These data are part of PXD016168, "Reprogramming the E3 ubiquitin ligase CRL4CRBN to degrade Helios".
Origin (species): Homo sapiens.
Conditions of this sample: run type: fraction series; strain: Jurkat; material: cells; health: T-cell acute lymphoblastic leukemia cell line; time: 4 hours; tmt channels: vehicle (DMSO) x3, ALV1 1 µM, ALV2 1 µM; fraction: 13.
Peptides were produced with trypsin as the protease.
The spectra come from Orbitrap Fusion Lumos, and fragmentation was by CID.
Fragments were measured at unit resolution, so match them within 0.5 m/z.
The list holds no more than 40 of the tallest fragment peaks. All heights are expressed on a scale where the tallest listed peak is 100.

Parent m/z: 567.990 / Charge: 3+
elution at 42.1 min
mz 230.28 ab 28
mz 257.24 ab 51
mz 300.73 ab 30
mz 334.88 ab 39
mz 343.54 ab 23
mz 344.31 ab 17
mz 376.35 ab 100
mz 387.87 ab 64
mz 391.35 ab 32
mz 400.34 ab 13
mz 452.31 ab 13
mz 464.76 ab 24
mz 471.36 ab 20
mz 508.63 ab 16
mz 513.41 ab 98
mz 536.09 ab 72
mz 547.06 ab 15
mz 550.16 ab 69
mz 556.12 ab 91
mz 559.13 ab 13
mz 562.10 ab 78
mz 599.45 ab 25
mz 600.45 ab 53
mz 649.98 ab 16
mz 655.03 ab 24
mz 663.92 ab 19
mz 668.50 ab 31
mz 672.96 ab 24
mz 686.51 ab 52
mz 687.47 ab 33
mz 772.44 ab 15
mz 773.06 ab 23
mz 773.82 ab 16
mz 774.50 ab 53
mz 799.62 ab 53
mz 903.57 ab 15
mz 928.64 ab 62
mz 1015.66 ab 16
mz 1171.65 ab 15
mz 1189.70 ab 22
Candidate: [+229.1629]-LQQSLESSSHK[+229.1629], almost certain, 99%
Formula: C67[13C]8H126N18[15N]2O24
Monoisotopic mass: 1700.9463 Da
Matched intensity: 67%
Backbone bonds with an ion: 9 of 10
From protein: Protein Daple (CCDC88C, Q9P219)
Protein positions: 771-781
Organism: Homo sapiens
Observed mass: 1700.948 Da
Peak annotations: {"y_1": 376.35, "y_2": 513.41, "y_2++": 257.24, "y_3": 600.45, "y_4": 687.47, "y_5": 774.50, "y_5++": 387.87, "y_6": 903.57, "y_6++": 452.31, "b_2": 471.36, "b_3": 599.45, "b_4": 686.51, "b_5": 799.62, "b_5++": 400.34, "b_6": 928.64, "b_6++": 464.76, "b_7": 1015.66, "b_9": 1189.70, "b_10++": 663.92, "b_4-H2O": 668.50, "b_5-H2O++": 391.35, "b_9-H2O": 1171.65, "b_10-H2O++": 655.03, "b_7++ or y_7++": 508.63, "p-H2O+++": 562.10}